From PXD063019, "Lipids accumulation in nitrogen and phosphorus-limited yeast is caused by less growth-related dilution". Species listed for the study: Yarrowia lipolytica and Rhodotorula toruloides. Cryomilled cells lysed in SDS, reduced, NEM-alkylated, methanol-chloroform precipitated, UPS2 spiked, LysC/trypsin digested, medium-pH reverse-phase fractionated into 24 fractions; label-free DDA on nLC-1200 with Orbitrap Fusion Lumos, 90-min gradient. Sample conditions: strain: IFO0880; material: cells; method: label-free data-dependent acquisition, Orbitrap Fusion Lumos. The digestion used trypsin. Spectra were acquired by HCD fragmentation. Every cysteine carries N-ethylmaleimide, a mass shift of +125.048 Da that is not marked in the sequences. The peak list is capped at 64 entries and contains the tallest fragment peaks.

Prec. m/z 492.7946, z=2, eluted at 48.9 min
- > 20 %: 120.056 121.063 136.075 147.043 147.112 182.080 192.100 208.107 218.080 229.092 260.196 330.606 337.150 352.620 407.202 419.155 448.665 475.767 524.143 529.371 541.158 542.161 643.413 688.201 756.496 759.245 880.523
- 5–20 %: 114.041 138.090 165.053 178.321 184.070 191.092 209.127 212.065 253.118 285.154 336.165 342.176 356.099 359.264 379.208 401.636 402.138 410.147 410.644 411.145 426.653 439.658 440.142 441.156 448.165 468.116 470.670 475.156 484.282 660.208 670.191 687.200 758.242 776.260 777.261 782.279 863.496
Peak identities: 147.11 (y1 +K), 260.20 (y2 +L), 359.26 (y3 +V), 529.37 (y5 +GL), 643.41 (y6 +N), 756.50 (y7 +L), 229.09 (b2 +NN), 342.18 (b3 +L), 212.07 (b2-NH3), 484.28 (p-NH3^2+)
Best hit: NNLNGLVLK (99%)
PTMs: none | Calculated mass: 983.5764 Da | Error: -1.8 ppm | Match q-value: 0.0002 | Neutral mass: 983.575 Da